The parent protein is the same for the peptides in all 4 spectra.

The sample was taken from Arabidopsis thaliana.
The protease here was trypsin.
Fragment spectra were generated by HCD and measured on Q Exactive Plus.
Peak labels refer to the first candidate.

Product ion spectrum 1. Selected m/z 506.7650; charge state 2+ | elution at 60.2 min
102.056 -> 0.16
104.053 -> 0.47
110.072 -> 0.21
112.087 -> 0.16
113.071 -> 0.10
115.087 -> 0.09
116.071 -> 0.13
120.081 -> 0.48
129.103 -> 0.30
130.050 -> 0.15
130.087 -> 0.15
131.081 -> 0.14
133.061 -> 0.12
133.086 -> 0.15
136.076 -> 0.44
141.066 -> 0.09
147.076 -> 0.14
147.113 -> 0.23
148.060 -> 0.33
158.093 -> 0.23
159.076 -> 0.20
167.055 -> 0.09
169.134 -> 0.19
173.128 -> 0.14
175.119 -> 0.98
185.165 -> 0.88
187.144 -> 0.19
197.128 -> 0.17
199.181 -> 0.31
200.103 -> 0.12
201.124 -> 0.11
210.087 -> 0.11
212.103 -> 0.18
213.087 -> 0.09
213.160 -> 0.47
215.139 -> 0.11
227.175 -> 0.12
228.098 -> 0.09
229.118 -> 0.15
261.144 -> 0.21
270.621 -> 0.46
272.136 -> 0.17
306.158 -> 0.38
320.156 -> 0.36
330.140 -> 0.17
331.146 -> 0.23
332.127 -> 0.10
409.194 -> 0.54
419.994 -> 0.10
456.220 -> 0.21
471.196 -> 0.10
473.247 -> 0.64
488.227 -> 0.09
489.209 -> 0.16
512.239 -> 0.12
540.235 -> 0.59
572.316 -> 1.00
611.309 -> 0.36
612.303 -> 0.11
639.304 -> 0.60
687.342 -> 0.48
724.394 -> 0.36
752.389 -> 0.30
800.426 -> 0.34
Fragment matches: 102.056 = immonium E; 104.053 = immonium M; 110.072 = immonium H; 112.087 = immonium R-NH3; 130.050 = y1-H2O; 148.060 = y1; 261.144 = y2; 270.621 = b4++; 272.136 = b2; 320.156 = b5++; 409.194 = b3; 512.239 = a4; 540.235 = b4; 611.309 = a5; 639.304 = b5; 724.394 = a6; 752.389 = b6
Top hit: RDHMVLLE - almost certain, 99%

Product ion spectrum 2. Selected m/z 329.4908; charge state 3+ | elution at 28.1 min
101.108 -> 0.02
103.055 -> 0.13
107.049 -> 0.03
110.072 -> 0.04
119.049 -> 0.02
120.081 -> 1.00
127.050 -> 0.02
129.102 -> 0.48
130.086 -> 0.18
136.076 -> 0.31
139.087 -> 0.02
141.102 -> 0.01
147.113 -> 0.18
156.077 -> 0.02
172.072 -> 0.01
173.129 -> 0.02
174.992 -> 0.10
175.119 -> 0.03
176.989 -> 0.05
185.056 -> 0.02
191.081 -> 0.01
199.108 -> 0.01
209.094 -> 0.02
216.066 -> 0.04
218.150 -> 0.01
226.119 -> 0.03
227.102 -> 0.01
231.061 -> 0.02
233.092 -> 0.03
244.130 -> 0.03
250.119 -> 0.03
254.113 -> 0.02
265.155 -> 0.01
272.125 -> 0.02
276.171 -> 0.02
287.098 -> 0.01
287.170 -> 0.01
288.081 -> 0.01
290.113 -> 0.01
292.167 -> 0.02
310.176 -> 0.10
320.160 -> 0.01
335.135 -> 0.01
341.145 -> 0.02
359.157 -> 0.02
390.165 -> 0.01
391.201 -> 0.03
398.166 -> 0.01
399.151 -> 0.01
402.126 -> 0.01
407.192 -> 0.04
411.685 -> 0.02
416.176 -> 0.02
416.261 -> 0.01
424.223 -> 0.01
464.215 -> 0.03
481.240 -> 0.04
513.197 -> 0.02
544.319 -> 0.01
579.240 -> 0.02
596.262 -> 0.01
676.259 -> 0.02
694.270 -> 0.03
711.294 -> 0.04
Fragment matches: 101.108 = immonium K; 120.081 = immonium F; 129.102 = y1-H2O; 130.086 = y1-NH3; 136.076 = immonium Y; 147.113 = y1; 172.072 = internal GN; 231.061 = internal DD; 244.130 = internal KD; 276.171 = b2; 287.098 = internal DGN; 288.081 = internal DDG; 292.167 = y2-H2O; 310.176 = y2; 335.135 = internal GNY; 359.157 = internal KDD; 391.201 = b3; 402.126 = internal DDGN; 407.192 = y3-NH3; 411.685 = y7-NH3++; 416.176 = internal KDDG; 424.223 = y3; 464.215 = y4-NH3; 481.240 = y4; 579.240 = y5-NH3; 596.262 = y5; 694.270 = y6-NH3; 711.294 = y6
Top hit: FKDDGNYK - almost certain, 99%

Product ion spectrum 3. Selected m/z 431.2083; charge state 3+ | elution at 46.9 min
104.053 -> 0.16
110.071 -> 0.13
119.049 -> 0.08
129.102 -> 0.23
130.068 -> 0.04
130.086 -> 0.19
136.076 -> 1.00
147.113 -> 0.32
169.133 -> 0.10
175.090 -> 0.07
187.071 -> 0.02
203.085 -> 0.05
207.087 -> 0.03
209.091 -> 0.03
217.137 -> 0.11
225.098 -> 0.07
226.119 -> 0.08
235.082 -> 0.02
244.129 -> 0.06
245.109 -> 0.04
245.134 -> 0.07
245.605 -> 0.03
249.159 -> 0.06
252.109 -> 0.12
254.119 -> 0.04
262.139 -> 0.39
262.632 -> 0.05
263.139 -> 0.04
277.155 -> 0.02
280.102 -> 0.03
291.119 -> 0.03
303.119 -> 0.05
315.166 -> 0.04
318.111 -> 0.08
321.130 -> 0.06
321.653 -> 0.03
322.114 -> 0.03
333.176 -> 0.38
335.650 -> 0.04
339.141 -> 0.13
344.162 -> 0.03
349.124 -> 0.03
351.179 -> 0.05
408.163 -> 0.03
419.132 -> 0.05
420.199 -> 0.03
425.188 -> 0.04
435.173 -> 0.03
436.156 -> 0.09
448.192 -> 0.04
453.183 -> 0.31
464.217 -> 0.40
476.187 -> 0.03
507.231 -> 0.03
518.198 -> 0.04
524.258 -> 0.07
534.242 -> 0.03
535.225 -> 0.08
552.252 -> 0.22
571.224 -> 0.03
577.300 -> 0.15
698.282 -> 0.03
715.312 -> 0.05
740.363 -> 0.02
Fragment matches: 104.053 = immonium M; 110.071 = immonium H; 129.102 = y1-H2O; 130.086 = y1-NH3; 136.076 = immonium Y; 147.113 = y1; 175.090 = internal MA-CO; 187.071 = internal AD; 203.085 = internal MA; 207.087 = internal SH-H2O; 225.098 = internal SH; 244.129 = y2-H2O; 249.159 = internal YI-CO; 252.109 = internal HN; 262.139 = y2; 263.139 = internal VY; 277.155 = internal YI; 315.166 = y3-H2O; 318.111 = internal MAD; 321.130 = b3-H2O; 322.114 = b3-NH3; 333.176 = y3; 339.141 = b3; 351.179 = internal HNV; 425.188 = a4; 435.173 = b4-H2O; 436.156 = b4-NH3; 453.183 = b4; 464.217 = y4; 507.231 = b9-NH3++; 524.258 = a5; 534.242 = b5-H2O; 535.225 = b5-NH3; 552.252 = b5; 577.300 = y5; 698.282 = b6-NH3; 715.312 = b6; 740.363 = y6
Top hit: NSHNVYIMADK - almost certain, 98%

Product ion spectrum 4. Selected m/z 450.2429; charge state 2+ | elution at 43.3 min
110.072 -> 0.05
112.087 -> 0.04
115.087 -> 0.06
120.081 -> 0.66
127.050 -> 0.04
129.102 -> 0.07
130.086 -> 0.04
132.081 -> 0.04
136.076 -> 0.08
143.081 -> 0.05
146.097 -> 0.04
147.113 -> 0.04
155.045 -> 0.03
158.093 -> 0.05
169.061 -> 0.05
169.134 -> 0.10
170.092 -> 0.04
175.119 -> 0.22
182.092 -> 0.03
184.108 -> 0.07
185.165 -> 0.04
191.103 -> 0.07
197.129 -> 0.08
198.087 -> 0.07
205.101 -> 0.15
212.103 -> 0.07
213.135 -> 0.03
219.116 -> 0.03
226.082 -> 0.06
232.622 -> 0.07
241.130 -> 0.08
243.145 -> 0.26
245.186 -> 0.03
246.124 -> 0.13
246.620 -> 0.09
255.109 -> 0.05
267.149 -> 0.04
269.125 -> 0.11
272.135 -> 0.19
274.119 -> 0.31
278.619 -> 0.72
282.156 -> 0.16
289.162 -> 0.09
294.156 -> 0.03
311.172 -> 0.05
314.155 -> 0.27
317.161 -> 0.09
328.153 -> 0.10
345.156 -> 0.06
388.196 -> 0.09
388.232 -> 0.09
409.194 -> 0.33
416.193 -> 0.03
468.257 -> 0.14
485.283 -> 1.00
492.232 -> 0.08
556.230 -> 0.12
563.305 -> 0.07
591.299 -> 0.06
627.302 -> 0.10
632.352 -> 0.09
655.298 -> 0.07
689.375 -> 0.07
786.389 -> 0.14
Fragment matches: 110.072 = immonium H; 112.087 = immonium R-NH3; 245.186 = y2; 255.109 = b2-NH3; 272.135 = b2; 278.619 = b4++; 328.153 = b5++; 409.194 = b3; 492.232 = b4-CH4SO; 556.230 = b4; 591.299 = b5-CH4SO; 627.302 = a5; 655.298 = b5
Top hit: RDHM(+15.99)VLL - highly likely, 90%

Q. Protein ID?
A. Green fluorescent protein (GFP, P42212, Aequorea victoria).

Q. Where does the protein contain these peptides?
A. FKDDGNYK (100-107), NSHNVYIMADK (146-156), RDHMVLL (215-221), RDHMVLLE (215-222).

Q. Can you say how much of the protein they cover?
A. 27 of 238 residues covered (11%).